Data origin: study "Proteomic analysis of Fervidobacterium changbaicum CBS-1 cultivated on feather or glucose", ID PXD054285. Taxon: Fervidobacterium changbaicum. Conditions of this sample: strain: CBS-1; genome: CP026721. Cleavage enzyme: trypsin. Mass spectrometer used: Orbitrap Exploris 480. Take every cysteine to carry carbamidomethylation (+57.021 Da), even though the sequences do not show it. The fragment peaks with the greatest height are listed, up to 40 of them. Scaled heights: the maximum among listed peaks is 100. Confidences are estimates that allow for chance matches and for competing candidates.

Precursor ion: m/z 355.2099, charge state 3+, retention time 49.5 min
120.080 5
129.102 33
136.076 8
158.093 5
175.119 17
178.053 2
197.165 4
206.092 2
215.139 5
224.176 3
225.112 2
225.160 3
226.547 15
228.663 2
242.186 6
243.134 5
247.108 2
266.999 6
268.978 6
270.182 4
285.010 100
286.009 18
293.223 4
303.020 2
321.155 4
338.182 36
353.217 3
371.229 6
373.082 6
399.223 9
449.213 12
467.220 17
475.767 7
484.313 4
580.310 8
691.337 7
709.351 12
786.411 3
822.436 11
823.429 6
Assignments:
  338.182 y(2)
  467.220 y(3)
  175.119 y(1)
  449.213 y(3)-H2O
  709.351 y(5)
  822.436 y(6)
  580.310 y(4)
  136.076 immonium Y
  475.767 y(7) 2+
  691.337 y(5)-H2O
  242.186 b(2)
  371.229 internal KLE
  158.093 y(1)-NH3
  484.313 b(4)
  321.155 y(2)-NH3
  353.217 internal KLE-H2O
  224.176 b(2)-H2O
  225.160 b(2)-NH3
  225.112 y(3)-H2O 2+
Peptide: IKLELEYR [confident]
Modifications: none; Calculated mass: 1062.6073 Da; Bonds covered: 7 of 7; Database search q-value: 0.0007; Residues the ladder does not order: none